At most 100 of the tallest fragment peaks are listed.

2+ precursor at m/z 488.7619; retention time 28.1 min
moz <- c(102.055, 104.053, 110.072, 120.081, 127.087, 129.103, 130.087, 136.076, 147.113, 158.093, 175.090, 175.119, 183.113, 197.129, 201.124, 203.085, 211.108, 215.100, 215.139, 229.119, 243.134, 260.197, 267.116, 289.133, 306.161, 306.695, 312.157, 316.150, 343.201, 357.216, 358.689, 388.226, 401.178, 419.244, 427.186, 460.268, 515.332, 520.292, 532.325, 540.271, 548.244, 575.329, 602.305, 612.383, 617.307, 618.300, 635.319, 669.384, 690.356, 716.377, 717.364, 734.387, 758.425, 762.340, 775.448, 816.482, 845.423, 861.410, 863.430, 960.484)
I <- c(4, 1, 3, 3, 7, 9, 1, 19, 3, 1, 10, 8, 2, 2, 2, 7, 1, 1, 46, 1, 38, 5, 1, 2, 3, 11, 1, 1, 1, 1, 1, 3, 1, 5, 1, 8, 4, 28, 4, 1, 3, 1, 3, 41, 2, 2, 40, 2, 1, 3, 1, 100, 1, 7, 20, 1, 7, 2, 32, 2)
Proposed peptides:
- LEVDTLMR (prob. 99%)
Mods: none | Molecular formula: C41H73N11O14S | Precursor mass error: +3.4 ppm | Backbone bonds with an ion: 7 of 7 | Organism: Cellulophaga lytica
Matched peaks: 102.055 = Imm-E, 104.053 = Imm-M, 158.093 = y1-NH3, 175.119 = y1, 201.124 = int EV-CO, 211.108 = int EV-H2O, 215.139 = a2, 229.119 = int EV, 243.134 = b2, 289.133 = y2-NH3, 306.161 = y2, 316.150 = int VDT, 358.689 = y6-H2O^2, 419.244 = y3, 520.292 = y4, 540.271 = b5-H2O, 617.307 = y5-H2O, 635.319 = y5, 716.377 = y6-H2O, 717.364 = y6-NH3, 734.387 = y6, 845.423 = y7-H2O, 863.430 = y7

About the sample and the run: Species in the dataset: Cellulophaga lytica and Pseudosulfitobacter pseudonitzschiae. Protease for the digest: trypsin. MS instrument: Orbitrap Exploris 480 | fragmentation: HCD.